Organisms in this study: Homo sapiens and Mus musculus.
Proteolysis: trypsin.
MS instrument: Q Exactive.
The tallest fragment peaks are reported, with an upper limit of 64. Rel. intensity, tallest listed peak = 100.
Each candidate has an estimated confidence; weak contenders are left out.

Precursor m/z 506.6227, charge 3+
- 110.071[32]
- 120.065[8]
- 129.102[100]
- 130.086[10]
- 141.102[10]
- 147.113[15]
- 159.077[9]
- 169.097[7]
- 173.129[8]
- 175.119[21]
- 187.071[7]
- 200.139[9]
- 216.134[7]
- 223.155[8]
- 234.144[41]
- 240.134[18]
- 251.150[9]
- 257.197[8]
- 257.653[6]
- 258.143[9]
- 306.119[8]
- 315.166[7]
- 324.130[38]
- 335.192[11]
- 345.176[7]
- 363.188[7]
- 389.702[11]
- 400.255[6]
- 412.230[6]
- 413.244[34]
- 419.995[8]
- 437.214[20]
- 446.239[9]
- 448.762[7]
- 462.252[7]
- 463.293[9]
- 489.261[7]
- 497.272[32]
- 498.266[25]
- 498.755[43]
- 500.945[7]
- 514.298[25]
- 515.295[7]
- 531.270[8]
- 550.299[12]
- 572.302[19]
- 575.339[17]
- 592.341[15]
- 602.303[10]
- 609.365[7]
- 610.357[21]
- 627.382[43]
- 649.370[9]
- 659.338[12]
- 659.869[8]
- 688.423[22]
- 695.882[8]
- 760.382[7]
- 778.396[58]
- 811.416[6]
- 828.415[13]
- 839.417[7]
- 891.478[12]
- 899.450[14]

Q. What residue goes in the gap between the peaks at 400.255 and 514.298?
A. Here the gap is 114.043, a match for asparagine (N) with its residue mass of 114.043.

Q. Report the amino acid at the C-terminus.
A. That is threonine (T).

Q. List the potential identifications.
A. KATVNLLGEEKKST
Confidence: very high, 99%
Next best: n/a

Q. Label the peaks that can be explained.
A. y7 = 778.396; b6 = 627.382; b5-NH3 = 497.272; b5 = 514.298; b6-NH3 = 610.357; y8 = 891.478; y3 = 335.192; y7²⁺ = 389.702; y4 = 463.293; y8²⁺ = 446.239; b2 = 200.139; y12²⁺ = 659.869; y1 = 120.065; y7-H2O = 760.382; b6-H2O = 609.365; parent-NH3³⁺ = 500.945; int TVN = 315.166; b4 = 400.255; b5²⁺ = 257.653

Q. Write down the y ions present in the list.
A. y1, y3, y4, y7, y8 and y12.

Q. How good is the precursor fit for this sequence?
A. m/z (calc) = 506.6226; error = +0.1 ppm.

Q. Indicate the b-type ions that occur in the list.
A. b2, b4, b5 and b6.